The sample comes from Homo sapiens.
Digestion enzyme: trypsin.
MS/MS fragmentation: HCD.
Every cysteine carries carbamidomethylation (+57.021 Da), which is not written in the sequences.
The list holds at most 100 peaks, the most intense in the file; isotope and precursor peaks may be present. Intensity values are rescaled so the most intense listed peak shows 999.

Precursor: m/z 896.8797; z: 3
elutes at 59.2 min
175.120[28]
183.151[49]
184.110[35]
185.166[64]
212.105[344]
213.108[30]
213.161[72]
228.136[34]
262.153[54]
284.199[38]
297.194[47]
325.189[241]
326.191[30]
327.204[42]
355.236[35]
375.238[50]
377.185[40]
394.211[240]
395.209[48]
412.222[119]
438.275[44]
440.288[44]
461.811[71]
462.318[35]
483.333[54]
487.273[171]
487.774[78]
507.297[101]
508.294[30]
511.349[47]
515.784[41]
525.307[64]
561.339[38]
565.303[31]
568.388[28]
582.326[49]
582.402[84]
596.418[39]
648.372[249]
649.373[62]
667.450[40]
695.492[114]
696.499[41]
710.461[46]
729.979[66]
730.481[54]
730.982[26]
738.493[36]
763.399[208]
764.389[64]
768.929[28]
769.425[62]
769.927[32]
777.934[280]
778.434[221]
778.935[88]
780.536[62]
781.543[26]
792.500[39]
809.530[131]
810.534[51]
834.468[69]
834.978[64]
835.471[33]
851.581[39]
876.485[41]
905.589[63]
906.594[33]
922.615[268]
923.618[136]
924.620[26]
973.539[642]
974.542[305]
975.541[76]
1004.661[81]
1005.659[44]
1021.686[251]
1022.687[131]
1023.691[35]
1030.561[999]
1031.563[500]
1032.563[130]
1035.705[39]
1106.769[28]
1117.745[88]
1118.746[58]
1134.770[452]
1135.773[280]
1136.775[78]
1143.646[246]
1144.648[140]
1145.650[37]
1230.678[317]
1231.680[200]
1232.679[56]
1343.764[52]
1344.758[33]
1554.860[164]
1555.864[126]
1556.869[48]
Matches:
  VLAAKVLNLVLPNLSLGPIDSSVLSR 99%
Molecular formula: C122H214N32O35
Monoisotopic mass: 2687.5949 Da
Error: +8.3 ppm
Cleavages seen: 22 of 25
Source protein: Monoglyceride lipase (MGLL, Q99685)
Location: 161-186
Observed mass: 2687.617 Da
Fragment assignments: y10 at 1030.56 | y9 at 973.54 | y10 iso1 at 1031.56 | b11 at 1134.77 | int PN at 212.11 | y12 at 1230.68 | y9 iso1 at 974.54 | y15(2+) at 777.93 | b11 iso1 at 1135.77 | b9 at 922.62 | b10 at 1021.69 | y6 at 648.37 | y11 at 1143.65 | int LPN at 325.19 | y15(2+) iso1 at 778.43 | y7 at 763.40 | y12 iso1 at 1231.68 | y9(2+) at 487.27 | y15 at 1554.86 | y11 iso1 at 1144.65 | b9 iso1 at 923.62 | b10 iso1 at 1022.69 | b8 at 809.53 | y10 iso2 at 1032.56 | y15 iso1 at 1555.86 | int PNLS at 412.22 | b7 at 695.49 | y15(2+) iso2 at 778.94 | b11-NH3 at 1117.75 | b6 at 582.40 | b10-NH3 at 1004.66 | b11 iso2 at 1136.78 | y9(2+) iso1 at 487.77 | y9 iso2 at 975.54 | b2 at 213.16 | b9(2+) at 461.81 | y16(2+) at 834.47 | b14(2+) at 729.98 | int PNLSL at 525.31 | a2 at 185.17 | b9-NH3 at 905.59 | y15-NH3(2+) at 769.43 | y6 iso1 at 649.37 | b11-NH3 iso1 at 1118.75 | y12 iso2 at 1232.68 | b14(2+) iso1 at 730.48 | b5 at 483.33 | y2 at 262.15 | y13 at 1343.76 | b8 iso1 at 810.53 | y3 at 375.24 | int PNLSLG at 582.33 | y15 iso2 at 1556.87 | b10(2+) at 511.35 | b10-NH3 iso1 at 1005.66 | int VLNL at 440.29 | int LPNL at 438.28 | int VLN at 327.20 | y8 at 876.49 | y10(2+) at 515.78 | b7 iso1 at 696.50 | b8-NH3 at 792.50 | b3 at 284.20 | y5 at 561.34 | y11 iso2 at 1145.65 | int PN-CO at 184.11 | b10 iso2 at 1023.69 | b4 at 355.24 | int LN at 228.14 | y13 iso1 at 1344.76 | b9-NH3 iso1 at 906.59 | y15-NH3(2+) iso1 at 769.93 | int PN iso1 at 213.11 | int LPN iso1 at 326.19 | y15-H2O(2+) at 768.93 | y1 at 175.12 | a11 at 1106.77 | b9 iso2 at 924.62 | b14(2+) iso2 at 730.98